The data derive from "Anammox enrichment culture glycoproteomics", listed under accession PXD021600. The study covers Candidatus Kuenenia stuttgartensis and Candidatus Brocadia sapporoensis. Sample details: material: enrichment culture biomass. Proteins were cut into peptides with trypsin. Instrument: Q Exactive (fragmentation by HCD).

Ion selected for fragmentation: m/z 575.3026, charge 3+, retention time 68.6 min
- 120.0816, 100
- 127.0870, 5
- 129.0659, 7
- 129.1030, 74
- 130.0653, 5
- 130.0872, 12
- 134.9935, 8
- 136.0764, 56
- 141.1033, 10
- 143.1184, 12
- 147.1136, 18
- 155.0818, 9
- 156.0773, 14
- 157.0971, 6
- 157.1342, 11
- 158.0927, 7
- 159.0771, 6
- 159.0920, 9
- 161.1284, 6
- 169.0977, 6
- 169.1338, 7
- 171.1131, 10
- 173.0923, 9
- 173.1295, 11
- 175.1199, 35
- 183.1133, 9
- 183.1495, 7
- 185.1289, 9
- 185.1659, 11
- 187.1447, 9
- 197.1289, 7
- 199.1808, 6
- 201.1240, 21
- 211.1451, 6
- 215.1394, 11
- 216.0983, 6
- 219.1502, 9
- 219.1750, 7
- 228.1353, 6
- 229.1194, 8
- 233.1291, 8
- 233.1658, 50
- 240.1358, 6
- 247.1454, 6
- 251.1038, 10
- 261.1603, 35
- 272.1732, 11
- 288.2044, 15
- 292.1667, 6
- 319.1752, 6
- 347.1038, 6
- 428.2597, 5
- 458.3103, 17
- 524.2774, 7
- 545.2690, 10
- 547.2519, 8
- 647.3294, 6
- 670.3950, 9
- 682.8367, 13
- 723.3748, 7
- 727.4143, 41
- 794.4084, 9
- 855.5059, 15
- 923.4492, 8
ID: IFVAGDCYKGPDLAVR, 0.90
Chemical formula: C78H122N20O22S
Theoretical neutral mass: 1722.8763 Da
Error: +5.6 ppm
Backbone bonds with an ion: 7 of 15
Taxon: Kuenenia stuttgartiensis
Precursor neutral mass: 1722.886 Da
What each peak is:
175.1199 → y1
458.3103 → y4
670.3950 → y6
727.4143 → y7
855.5059 → y8
428.2597 → y8++
682.8367 → y13++
261.1603 → b2
158.0927 → y1-NH3
723.3748 → y14-H2O++
233.1658 → a2
127.0870 → int GP-CO
129.0659 → int AG
143.1184 → int VA-CO
155.0818 → int GP
157.1342 → int LA-CO
171.1131 → int VA
185.1289 → int LA
201.1240 → int DL-CO
219.1502 → int FV-CO
228.1353 → int VAG
229.1194 → int DL
247.1454 → int FV
292.1667 → int YK
347.1038 → int AGDC
120.0816 → imm F
136.0764 → imm Y